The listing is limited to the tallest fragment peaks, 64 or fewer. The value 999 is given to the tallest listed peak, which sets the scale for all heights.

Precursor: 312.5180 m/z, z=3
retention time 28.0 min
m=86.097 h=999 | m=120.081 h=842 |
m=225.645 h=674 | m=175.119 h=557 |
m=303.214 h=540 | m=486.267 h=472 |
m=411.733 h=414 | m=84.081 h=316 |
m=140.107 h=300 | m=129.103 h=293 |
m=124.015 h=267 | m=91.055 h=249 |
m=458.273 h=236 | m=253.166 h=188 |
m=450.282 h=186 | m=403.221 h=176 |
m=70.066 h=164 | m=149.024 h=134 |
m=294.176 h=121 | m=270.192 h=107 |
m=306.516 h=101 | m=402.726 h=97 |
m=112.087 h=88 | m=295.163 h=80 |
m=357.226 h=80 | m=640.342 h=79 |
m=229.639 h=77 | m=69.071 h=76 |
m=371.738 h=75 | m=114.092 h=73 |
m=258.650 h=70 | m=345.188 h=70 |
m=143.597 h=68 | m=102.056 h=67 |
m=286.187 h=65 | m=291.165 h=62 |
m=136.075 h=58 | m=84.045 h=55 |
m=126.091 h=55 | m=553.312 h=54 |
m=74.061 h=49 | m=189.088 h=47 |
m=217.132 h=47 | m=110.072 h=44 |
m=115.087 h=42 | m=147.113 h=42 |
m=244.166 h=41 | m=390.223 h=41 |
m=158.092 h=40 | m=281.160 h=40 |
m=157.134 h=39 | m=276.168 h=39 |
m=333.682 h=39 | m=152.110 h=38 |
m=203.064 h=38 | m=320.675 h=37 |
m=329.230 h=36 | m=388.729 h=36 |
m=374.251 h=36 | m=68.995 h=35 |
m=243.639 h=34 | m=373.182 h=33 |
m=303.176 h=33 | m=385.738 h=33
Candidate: IRSEFKR [confident, 99%]
Molecular formula: C41H70N14O11
Mass error: -2.9 ppm
Backbone bonds with an ion: 6 of 6
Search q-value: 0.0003
Precursor neutral mass: 934.532 Da
Stretches of unproven order: none
Explained peaks:
E-H2O immonium: 84.045
K-NH3 immonium: 84.081
L/I immonium: 86.097
E immonium: 102.056
R-NH3 immonium: 112.087
F immonium: 120.081
y2-NH3(2+): 143.597
y2(2+): 152.110
y1-NH3: 158.092
y1: 175.119
y3-NH3(2+): 217.132
y3(2+): 225.645
b4(2+): 243.639
b2-NH3: 253.166
b2: 270.192
FK internal: 276.168
y4-H2O(2+): 281.160
y2-NH3: 286.187
y2: 303.214
precursor-H2O(3+): 306.516
a3: 329.230
y5(2+): 333.682
b3: 357.226
RSE internal: 373.182
y6-H2O(2+): 402.726
y6-NH3(2+): 403.221
y6(2+): 411.733
y3: 450.282
a4: 458.273
b4: 486.267

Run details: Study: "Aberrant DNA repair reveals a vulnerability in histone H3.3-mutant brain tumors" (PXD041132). The analysed material came from Homo sapiens. The proteins had been digested by trypsin. Precursors were fragmented using HCD; instrument: Q Exactive HF.